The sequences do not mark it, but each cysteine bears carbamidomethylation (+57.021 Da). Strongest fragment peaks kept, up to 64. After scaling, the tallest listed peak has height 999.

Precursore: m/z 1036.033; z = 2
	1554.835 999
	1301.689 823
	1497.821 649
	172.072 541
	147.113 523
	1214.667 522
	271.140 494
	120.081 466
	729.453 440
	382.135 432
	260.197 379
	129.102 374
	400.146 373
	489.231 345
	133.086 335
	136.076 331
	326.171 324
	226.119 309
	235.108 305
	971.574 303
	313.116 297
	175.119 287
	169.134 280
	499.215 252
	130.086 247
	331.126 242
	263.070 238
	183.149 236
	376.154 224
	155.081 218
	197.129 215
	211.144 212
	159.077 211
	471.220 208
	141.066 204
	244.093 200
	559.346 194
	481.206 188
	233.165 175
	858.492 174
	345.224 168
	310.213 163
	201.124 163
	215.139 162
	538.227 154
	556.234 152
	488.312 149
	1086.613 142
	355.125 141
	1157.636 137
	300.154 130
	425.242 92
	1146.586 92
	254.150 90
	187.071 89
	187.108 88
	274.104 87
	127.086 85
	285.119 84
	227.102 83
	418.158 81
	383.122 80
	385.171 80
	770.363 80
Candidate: SN(+0.98)AGSVGPVSGADLEGLAEVLK
Est. probability: 95%
Formula: C88H147N23O34; Backbone bonds with an ion: 16 of 21; Order not shown by the fragments: S1-A3, P8-V9, G16-L17, E19-V20
Assignments:
147.11,y1
260.20,y2
488.31,y4
559.35,y5
729.45,y7
858.49,y8
971.57,y9
1086.61,y10
1157.64,y11
1214.67,y12
1301.69,y13
1497.82,y15
1554.84,y16
274.10,b3
331.13,b4
418.16,b5
770.36,b9
129.10,y1-H2O
130.09,y1-NH3
313.12,b4-H2O
400.15,b5-H2O
499.22,b6-H2O
556.23,b7-H2O
127.09,internal-GP-CO
155.08,internal-GP
159.08,internal-N(+0.98)A-CO
169.13,internal-PV-CO
187.07,internal-N(+0.98)A
187.11,internal-SV
197.13,internal-PV
244.09,internal-N(+0.98)AG
254.15,internal-VGP
300.15,internal-ADL

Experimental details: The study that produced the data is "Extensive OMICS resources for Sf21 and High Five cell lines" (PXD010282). The study covers Spodoptera frugiperda and Trichoplusia ni. For digestion, trypsin was used. Where isotope peaks gave a fragment's charge, it was converted to its singly charged m/z.